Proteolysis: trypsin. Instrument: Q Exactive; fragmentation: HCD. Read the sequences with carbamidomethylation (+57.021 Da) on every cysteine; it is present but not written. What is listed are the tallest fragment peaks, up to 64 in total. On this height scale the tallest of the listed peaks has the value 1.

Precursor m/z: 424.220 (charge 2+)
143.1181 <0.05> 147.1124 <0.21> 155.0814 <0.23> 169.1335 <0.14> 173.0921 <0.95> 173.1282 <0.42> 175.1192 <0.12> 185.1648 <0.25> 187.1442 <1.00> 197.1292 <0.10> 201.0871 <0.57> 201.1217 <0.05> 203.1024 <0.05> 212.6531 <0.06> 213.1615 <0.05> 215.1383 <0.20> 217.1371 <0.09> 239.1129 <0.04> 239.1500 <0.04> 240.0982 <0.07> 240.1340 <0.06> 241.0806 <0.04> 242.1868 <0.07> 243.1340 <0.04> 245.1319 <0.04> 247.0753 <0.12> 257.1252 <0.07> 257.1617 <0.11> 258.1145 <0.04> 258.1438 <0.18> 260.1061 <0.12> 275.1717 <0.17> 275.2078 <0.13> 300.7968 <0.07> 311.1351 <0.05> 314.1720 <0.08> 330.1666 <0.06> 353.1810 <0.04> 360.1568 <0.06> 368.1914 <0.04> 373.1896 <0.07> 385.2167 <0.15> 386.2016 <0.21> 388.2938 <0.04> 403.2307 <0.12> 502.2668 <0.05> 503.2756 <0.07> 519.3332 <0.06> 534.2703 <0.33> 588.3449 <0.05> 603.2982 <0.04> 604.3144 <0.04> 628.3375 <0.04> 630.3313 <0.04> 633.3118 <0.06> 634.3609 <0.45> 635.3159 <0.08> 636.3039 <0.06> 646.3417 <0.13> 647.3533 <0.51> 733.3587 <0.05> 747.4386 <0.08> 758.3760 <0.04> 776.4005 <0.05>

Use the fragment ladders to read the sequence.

At charge 2+, a precursor m/z of 424.220 gives a neutral mass of 846.425 Da.

The y-ion series, read from the C-terminus, with a start of 19.018 (water plus a proton):
y1 147.1124: +128.0946 = K
y2 275.1717: +128.0593 = Q
y3 403.2307: +128.0590 = Q
y4 534.2703: +131.0396 = M
y5 647.3533: +113.0830 = L/I
y6 776.4005: +129.0472 = E
Taking the last y ion from MH+ leaves 71.03 = A

From a start of one proton (1.007), the b ions read from the N-terminal end:
b2 201.0871: +200.0798 = a gap that may be A + E (this step gives no order)
b3 314.1720: +113.0849 = L/I

Record: peptide AELMQQK, matched; mass 846.427 Da, calculated. Note that the steps do not separate L from I.

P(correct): 0.99
Ions assigned:
* 147.11 = y1
* 173.09 = a2
* 201.09 = b2
* 257.16 = y2-H2O
* 258.14 = y2-NH3
* 275.17 = y2
* 314.17 = b3
* 373.19 = int. LMQ
* 385.22 = y3-H2O
* 386.20 = y3-NH3
* 403.23 = y3
* 534.27 = y4
* 630.33 = y5-NH3
* 647.35 = y5
* 776.40 = y6